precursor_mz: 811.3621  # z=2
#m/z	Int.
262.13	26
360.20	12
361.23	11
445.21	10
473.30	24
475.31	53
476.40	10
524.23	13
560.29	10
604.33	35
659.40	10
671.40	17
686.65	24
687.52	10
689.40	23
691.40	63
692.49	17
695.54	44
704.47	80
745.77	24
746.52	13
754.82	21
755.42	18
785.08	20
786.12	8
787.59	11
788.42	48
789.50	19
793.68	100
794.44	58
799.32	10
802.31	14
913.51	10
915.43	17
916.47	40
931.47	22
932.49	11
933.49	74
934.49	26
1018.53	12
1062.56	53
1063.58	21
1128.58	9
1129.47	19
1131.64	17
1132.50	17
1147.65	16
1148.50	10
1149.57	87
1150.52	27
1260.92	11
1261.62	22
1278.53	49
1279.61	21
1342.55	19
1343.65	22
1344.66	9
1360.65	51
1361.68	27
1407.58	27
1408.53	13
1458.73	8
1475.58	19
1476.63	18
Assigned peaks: 262.13 is y2, 361.23 is y3, 445.21 is a4, 473.30 is b4, 475.31 is y4, 476.40 is y4 isotope, 560.29 is b5, 604.33 is y5, 671.40 is b6-H2O, 689.40 is b6, 691.40 is y6, 692.49 is y6 isotope, 695.54 is y12-H2O^2+, 704.47 is y12^2+, 754.82 is y13^2+, 788.42 is y7-NH3, 789.50 is y7-NH3 isotope, 799.32 is b7-H2O, 802.31 is parent-H2O^2+, 913.51 is b8-H2O, 915.43 is y8-H2O, 916.47 is y8-NH3, 931.47 is b8, 932.49 is b8 isotope, 933.49 is y8, 934.49 is y8 isotope, 1018.53 is b9, 1062.56 is y9, 1063.58 is y9 isotope, 1129.47 is b10-H2O, 1147.65 is b10, 1148.50 is b10 isotope, 1149.57 is y10, 1150.52 is y10 isotope, 1261.62 is b11, 1278.53 is y11, 1279.61 is y11 isotope, 1342.55 is b12-H2O, 1343.65 is b12-NH3, 1344.66 is b12-NH3 isotope, 1360.65 is b12, 1361.68 is b12 isotope, 1407.58 is y12, 1408.53 is y12 isotope, 1458.73 is b13-NH3, 1475.58 is b13, 1476.63 is b13 isotope
Suggested sequence: ITEESEQNSENVDK (99%)
PTMs: none
Monoisotopic mass: 1620.7115 Da
Precursor mass error: -1.1 ppm
Matched intensity: 77%
Bond coverage: 12 of 13
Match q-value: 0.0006
Protein: Small GTP-binding protein domain-containing protein (SAMN02745229_01126, A0A1M5WR18)
Position in protein: 122-135
Species: Butyrivibrio fibrisolvens
Observed mass: 1620.710 Da

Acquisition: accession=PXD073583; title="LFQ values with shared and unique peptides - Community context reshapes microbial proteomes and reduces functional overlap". Recorded for this sample: medium: YCFA medium. Cleavage enzyme: trypsin. The fragmentation method was CID. Fragment tolerance: 0.5 m/z.